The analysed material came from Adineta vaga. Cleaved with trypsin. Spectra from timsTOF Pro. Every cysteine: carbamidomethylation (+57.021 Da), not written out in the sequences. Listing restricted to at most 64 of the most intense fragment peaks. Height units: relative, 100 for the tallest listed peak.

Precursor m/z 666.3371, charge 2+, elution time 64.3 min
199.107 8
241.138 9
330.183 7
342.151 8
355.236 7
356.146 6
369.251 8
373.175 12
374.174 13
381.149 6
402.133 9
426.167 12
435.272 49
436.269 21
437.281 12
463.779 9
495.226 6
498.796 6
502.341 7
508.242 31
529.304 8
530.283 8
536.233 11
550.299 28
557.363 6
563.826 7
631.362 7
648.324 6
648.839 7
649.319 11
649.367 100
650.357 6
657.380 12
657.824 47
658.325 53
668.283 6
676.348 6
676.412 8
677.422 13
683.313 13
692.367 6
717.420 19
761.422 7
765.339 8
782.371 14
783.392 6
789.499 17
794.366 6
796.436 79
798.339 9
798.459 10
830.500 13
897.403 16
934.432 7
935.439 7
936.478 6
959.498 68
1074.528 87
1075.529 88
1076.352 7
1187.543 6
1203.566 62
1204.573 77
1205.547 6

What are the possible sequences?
{"KEDYFVDFLR": "99%"}

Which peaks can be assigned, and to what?
342.151  b5++
356.146  b3-NH3
373.175  b3
426.167  int(DYF)
435.272  y3
508.242  a4
536.233  b4
550.299  y4
631.362  y5-H2O
649.367  y5
657.824  p-NH3++
658.325  p-NH3++ 13C
683.313  b5
765.339  b6-NH3
782.371  b6
796.436  y6
897.403  b7
959.498  y7
1074.528  y8
1075.529  y8 13C
1203.566  y9
1204.573  y9 13C

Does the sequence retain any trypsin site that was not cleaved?
Missed sites: 1, after K1.

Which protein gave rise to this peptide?
AAA+ ATPase domain-containing protein (OKA104_LOCUS8784, A0A814HQC6, Adineta steineri), residues 2983 to 2992 (shared; other genes: 5).

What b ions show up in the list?
b3, b4, b5, b6 and b7.

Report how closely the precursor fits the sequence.
With a calculated m/z of 666.3352, the error comes to +2.9 ppm.